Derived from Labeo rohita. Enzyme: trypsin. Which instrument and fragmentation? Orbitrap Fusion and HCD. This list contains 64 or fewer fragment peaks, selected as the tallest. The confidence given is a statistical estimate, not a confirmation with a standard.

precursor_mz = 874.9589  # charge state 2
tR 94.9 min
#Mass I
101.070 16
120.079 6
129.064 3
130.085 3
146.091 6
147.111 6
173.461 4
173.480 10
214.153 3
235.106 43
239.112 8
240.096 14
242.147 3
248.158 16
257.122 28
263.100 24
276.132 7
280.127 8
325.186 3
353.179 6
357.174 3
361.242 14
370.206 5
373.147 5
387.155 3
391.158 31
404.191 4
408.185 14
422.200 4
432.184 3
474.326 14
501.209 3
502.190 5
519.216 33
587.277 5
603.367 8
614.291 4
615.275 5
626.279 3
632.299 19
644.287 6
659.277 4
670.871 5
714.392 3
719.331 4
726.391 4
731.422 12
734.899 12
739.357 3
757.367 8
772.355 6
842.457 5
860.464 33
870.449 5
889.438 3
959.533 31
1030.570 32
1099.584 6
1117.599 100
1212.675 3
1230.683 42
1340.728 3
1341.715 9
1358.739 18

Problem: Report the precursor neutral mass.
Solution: 1747.903 Da, found by subtracting 1.00728 from the m/z and multiplying the difference by 2.

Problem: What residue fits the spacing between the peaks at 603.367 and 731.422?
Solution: That is a gap of 128.055, so it matches glutamine (Q) (residue mass 128.059).

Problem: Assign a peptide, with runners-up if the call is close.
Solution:
#1 DFQQLSAVEQELLTK 0.99

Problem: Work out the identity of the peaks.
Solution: 101.070: immonium Q | 120.079: immonium F | 130.085: y1-NH3 | 147.111: y1 | 214.153: int(QL-CO) | 235.106: a2 | 242.147: int(QL) | 248.158: y2 | 257.122: int(QQ) | 263.100: b2 | 276.132: int(FQ) | 357.174: int(VEQ) | 361.242: y3 | 370.206: int(QQL) | 373.147: b3-H2O | 391.158: b3 | 404.191: int(FQQ) | 474.326: y4 | 501.209: b4-H2O | 502.190: b4-NH3 | 519.216: b4 | 603.367: y5 | 614.291: b5-H2O | 615.275: b5-NH3 | 632.299: b5 | 670.871: y12-H2O²⁺ | 714.392: y6-NH3 | 719.331: b6 | 731.422: y6 | 734.899: y13-H2O²⁺ | 772.355: b7-H2O | 842.457: y7-H2O | 860.464: y7 | 889.438: b8 | 959.533: y8 | 1030.570: y9 | 1099.584: y10-H2O | 1117.599: y10 | 1212.675: y11-H2O | 1230.683: y11 | 1340.728: y12-H2O | 1341.715: y12-NH3 | 1358.739: y12